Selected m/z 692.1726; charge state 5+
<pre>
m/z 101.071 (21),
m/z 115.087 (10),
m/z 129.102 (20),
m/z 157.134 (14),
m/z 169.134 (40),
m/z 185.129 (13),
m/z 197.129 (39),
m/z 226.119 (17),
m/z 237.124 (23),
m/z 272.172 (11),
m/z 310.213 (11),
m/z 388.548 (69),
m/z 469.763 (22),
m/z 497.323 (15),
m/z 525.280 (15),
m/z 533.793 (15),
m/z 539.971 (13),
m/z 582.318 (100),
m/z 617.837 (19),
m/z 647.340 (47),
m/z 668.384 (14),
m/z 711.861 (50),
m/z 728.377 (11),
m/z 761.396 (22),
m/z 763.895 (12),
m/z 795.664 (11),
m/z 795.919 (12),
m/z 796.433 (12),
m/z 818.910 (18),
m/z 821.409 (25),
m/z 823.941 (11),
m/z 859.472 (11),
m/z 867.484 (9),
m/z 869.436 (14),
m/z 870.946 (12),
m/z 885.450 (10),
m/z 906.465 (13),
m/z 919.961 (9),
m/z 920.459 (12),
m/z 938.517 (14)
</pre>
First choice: TYAKKGQEVVDKNIAAVDATLENLHQVDTTGK [weak, 60%]
Assigned peaks:
101.071  Q immonium
129.102  y1-H2O
237.124  a2
728.377  y13^2
763.895  y14^2
821.409  y15^2
870.946  y16^2
885.450  y8
906.465  b8

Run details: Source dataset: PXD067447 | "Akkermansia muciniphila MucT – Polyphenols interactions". Derived from Akkermansia muciniphila ATCC BAA-835. Conditions of this sample: strain: MucT (ATCC BAA-835); material: cells; medium: basal medium; treatment: vehicle control; time: 12 h. Digestion: trypsin. Instrument: Orbitrap Exploris 480, HCD.